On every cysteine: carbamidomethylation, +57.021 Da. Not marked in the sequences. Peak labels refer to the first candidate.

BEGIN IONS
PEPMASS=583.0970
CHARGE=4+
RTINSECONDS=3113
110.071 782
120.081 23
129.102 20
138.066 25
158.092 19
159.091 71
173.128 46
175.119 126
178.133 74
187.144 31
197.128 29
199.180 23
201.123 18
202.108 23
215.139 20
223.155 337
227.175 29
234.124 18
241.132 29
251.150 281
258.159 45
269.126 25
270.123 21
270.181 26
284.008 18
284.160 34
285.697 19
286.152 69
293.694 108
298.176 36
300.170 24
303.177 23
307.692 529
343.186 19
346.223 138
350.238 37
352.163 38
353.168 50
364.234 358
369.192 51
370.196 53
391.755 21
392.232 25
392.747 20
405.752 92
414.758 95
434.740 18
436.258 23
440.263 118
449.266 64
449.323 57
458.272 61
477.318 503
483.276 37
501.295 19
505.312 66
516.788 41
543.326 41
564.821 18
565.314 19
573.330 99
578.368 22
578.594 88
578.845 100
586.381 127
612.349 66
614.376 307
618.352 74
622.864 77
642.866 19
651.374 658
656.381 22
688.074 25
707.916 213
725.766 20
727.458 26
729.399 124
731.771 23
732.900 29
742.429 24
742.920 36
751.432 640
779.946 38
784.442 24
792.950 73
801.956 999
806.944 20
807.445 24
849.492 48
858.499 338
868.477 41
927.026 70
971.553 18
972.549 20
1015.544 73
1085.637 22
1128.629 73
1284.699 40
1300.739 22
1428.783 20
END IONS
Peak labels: [(175.119, "y1"), (303.177, "y2"), (729.399, "y6"), (516.788, "y8^2"), (573.330, "y9^2"), (622.864, "y10^2"), (651.374, "y11^2"), (707.916, "y12^2"), (751.432, "y13^2"), (501.295, "y13^3"), (801.956, "y14^2"), (858.499, "y15^2"), (927.026, "y16^2"), (618.352, "y16^3"), (251.150, "b2"), (364.234, "b3"), (477.318, "b4"), (614.376, "b5"), (307.692, "b5^2"), (727.458, "b6"), (414.758, "b7^2"), (458.272, "b8^2"), (1085.637, "b10"), (543.326, "b10^2"), (158.092, "y1-NH3"), (286.152, "y2-NH3"), (868.477, "y7-NH3"), (434.740, "y7-NH3^2"), (1015.544, "y8-NH3"), (1128.629, "y9-NH3"), (564.821, "y9-NH3^2"), (642.866, "y11-NH3^2"), (742.429, "y13-H2O^2"), (742.920, "y13-NH3^2"), (792.950, "y14-H2O^2"), (849.492, "y15-H2O^2"), (346.223, "b3-H2O"), (405.752, "b7-H2O^2"), (449.266, "b8-H2O^2"), (223.155, "a2"), (449.323, "a4"), (586.381, "a5"), (578.594, "p-H2O^4"), (173.128, "int(SL-CO)"), (187.144, "int(LT-CO)"), (197.128, "int(LT-H2O)"), (199.180, "int(IL-CO)"), (201.123, "int(SL)"), (215.139, "int(LT)"), (227.175, "int(IL)"), (270.181, "int(LGV)"), (110.071, "immonium H"), (120.081, "immonium F"), (578.845, "p-H2O^4 isotope")]
Match: HILLHLTSLGVLFRGQQIQR (0.99)
Modified residues: none | Calculated monoisotopic mass: 2328.3543 Da | Precursor mass error: +2.0 ppm | Matched intensity: 84% | Bonds covered: 14 of 19 | Taxon: Homo sapiens | Residues whose order the peaks leave open: H1-I2, F13-R14, G15-I18

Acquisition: Biological source: Homo sapiens. Proteins were proteolysed with trypsin. The peptide ions were fragmented by HCD.